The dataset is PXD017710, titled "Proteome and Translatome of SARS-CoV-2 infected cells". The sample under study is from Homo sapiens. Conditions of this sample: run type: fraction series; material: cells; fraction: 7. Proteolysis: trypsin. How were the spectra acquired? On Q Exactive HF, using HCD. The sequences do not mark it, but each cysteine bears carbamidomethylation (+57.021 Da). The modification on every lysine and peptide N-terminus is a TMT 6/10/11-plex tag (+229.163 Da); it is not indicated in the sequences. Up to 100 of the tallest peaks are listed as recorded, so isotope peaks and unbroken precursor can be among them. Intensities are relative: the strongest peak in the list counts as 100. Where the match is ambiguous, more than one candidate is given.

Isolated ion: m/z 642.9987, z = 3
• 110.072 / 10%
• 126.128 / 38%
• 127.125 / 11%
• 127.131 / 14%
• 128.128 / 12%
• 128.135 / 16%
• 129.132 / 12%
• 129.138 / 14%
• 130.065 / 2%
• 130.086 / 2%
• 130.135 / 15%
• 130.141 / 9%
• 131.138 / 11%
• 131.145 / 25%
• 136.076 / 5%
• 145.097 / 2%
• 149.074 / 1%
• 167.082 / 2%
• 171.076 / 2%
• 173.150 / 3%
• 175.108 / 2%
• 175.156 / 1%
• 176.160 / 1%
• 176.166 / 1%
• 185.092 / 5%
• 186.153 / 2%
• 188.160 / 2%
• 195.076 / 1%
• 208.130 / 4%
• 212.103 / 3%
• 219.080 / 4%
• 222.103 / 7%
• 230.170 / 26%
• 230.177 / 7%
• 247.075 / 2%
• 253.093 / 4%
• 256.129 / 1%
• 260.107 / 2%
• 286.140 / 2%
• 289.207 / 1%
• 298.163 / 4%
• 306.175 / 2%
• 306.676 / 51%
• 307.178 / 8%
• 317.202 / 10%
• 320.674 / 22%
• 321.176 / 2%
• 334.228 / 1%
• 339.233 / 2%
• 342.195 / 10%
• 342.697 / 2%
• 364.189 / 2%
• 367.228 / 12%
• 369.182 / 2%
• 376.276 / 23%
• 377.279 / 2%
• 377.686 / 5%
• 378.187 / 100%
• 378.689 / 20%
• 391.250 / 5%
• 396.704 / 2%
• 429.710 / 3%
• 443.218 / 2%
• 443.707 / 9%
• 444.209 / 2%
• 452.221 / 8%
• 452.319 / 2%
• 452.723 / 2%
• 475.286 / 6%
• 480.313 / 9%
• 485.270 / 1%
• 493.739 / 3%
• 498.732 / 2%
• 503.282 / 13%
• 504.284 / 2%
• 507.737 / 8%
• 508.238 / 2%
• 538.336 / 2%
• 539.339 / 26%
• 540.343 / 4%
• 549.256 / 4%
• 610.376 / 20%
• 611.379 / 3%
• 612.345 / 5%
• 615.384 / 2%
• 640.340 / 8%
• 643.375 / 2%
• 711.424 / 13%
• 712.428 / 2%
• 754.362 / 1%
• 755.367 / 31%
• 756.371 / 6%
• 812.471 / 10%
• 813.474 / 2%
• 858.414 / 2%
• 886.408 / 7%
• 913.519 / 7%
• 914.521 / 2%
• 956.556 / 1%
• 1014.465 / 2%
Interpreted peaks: y1 +K = 376.276; y2 +Y = 539.339; y3 +A = 610.376; y4 +T = 711.424; y5 +T = 812.471; y6 +T = 913.519; b1 +S = 317.202; b2 +W = 503.282; b3 +H = 640.340; b3^2+ = 320.674; b4 +D = 755.367; b4^2+ = 378.187; b5 +M = 886.408; b5^2+ = 443.707; b6 +Q = 1014.465; b6^2+ = 507.737; b2-H2O = 485.270; b4-H2O^2+ = 369.182; b6-H2O^2+ = 498.732; b7-H2O^2+ = 549.256; a1 = 289.207; a2 = 475.286; a3 = 612.345; a5 = 858.414; internal DM-CO = 219.080; internal DM = 247.075; internal HD = 253.093; internal MQ = 260.107; immonium H = 110.072; immonium Y = 136.076; whole tag = 230.170; reporter = 126.128; reporter = 127.125; reporter = 127.131; reporter = 128.128; reporter = 128.135; reporter = 129.132; reporter = 129.138; reporter = 130.135; reporter = 130.141; reporter = 131.138; reporter = 131.145; b3^2+ 13C = 321.176; y1 13C = 377.279; b4^2+ 13C = 378.689; b5^2+ 13C = 444.209; b2 13C = 504.284; b6^2+ 13C = 508.238; y2 13C = 540.343; y3 13C = 611.379; y4 13C = 712.428; b4 13C = 756.371; y5 13C = 813.474; y6 13C = 914.521
Peptide matches:
1. SWHDMQTTTAYK (0.99)
Modified residues: only the fixed ones; Chemical formula: C80[13C]8H133N19[15N]2O25S; Calculated mass: 1925.9711 Da; Explained intensity: 76%; Bond coverage: 11 of 11; Source protein: Tumor protein D53 (TPD52L1, Q16890); Protein positions: 86-97; Species: Homo sapiens; Observed mass: 1925.974 Da; Stretches of unproven order: none